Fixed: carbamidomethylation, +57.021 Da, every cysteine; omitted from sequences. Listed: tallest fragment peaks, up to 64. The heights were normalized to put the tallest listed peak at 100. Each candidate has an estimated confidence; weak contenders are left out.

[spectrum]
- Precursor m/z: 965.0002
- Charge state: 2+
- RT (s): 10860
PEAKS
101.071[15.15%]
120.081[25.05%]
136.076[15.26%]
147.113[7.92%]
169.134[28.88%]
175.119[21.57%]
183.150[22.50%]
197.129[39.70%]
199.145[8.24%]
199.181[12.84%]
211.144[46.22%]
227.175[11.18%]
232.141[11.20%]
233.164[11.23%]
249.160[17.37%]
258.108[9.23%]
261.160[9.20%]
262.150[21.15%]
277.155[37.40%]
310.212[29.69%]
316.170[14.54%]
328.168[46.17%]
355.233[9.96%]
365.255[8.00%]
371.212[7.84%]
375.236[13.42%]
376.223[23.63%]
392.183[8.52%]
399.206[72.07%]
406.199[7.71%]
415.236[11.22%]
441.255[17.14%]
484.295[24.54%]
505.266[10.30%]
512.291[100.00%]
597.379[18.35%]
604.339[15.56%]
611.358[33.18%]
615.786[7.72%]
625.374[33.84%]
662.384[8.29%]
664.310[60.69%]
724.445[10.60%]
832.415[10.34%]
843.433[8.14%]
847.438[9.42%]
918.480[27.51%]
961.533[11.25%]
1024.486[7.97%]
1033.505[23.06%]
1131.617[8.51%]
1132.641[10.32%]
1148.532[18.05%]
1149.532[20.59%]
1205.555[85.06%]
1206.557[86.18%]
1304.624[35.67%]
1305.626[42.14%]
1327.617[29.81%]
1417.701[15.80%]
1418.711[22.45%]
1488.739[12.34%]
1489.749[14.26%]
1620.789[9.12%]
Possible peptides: {"IPVMALVGN(+0.98)DAGWTQISR": "99%"}
Modifications: deamidation on N9 | Elemental formula: C85H137N23O26S | Theoretical neutral mass: 1927.9826 Da | Mass error: +1.7 ppm | Protein: 2-hydroxyacyl-CoA lyase 2 (ILVBL, A1L0T0) | Location: 539-556 | Order not shown by the fragments: I1-P2, G12-W13, T14-Q15
What each peak is: {"y1": 175.119, "y2": 262.150, "y3": 375.236, "y5": 604.339, "y7": 847.438, "y8": 918.480, "y9": 1033.505, "y10": 1148.532, "y11": 1205.555, "y12": 1304.624, "y13": 1417.701, "y14": 1488.739, "b2": 211.144, "b3": 310.212, "b4": 441.255, "b5": 512.291, "b6": 625.374, "b7": 724.445, "a2": 183.150, "a5": 484.295, "a6": 597.379, "internal MAL": 316.170, "internal PVM": 328.168, "internal PVMA": 399.206, "internal VMAL": 415.236, "internal PVMALV": 611.358, "imm(Q)": 101.071, "y10 isotope": 1149.532, "y11 isotope": 1206.557, "y12 isotope": 1305.626, "y13 isotope": 1418.711, "y14 isotope": 1489.749}

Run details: Sample source (organism): Homo sapiens. Conditions of this sample: method: Q Exactive, LC-MS/MS. Digest: trypsin. Fragmented using HCD.